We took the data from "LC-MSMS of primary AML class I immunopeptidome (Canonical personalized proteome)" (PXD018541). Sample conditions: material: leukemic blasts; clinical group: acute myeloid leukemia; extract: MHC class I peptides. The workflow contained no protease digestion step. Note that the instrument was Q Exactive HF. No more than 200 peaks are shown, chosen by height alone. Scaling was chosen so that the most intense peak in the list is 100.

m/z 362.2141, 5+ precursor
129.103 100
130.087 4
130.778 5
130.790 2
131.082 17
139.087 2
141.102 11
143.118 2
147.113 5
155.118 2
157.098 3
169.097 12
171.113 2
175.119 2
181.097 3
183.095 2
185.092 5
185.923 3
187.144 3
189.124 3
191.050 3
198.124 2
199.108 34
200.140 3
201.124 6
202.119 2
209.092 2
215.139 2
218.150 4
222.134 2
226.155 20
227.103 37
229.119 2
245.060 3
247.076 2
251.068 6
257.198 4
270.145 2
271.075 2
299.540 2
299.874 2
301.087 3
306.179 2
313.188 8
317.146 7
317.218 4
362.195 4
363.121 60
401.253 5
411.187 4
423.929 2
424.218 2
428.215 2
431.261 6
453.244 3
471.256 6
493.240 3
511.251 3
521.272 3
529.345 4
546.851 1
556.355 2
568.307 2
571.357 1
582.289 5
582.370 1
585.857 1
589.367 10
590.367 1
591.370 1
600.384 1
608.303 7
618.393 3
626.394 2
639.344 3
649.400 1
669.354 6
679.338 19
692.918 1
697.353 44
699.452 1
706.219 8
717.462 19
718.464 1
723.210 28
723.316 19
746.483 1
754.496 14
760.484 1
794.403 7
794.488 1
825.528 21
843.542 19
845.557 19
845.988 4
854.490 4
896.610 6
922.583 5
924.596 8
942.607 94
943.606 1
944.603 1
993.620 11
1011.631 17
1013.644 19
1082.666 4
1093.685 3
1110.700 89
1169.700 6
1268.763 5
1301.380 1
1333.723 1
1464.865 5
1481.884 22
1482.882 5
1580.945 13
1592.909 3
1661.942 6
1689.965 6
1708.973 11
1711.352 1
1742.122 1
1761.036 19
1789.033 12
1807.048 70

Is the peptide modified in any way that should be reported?
No, none to report.

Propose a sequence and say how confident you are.
PEPSKSAPAPKKGSKKAV (0.99)

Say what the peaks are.
ion	m/z
AP-CO internal	141.102
PS-CO internal	157.098
AP internal	169.097
y2-H2O	171.113
PS internal	185.092
y2	189.124
a2	199.108
KA internal	200.140
b2-H2O	209.092
PK internal	226.155
b2	227.103
KK internal	257.198
b5²⁺	270.145
PSK internal	313.188
y3	317.218
KKGS internal	401.253
b4	411.187
b9-H2O²⁺	424.218
PSKSA internal	471.256
b5-H2O	521.272
y11-H2O²⁺	546.851
PSKSAP internal	568.307
y6-H2O	571.357
y12-H2O²⁺	582.370
y6	589.367
y6+i	590.367
y6+2i	591.370
b6-H2O	608.303
PKKGSK internal	626.394
a7	669.354
b7-H2O	679.338
b7	697.353
y7-H2O	699.452
y7	717.462
y7+i	718.464
b8	794.403
y8	845.557
y9-H2O	924.596
y9	942.607
y9+i	943.606
y10	1013.644
y11	1110.700
y13	1268.763
y16	1580.945
b17	1689.965
precursor	1807.048

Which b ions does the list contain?
b2, b4, b5, b7, b8 and b17.

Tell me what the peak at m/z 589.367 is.
The signal at m/z 589.367 is annotated y6: the last 6 residues (GSKKAV), charge 1+.

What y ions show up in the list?
y2, y3, y6, y7, y8, y9, y10, y11, y13 and y16.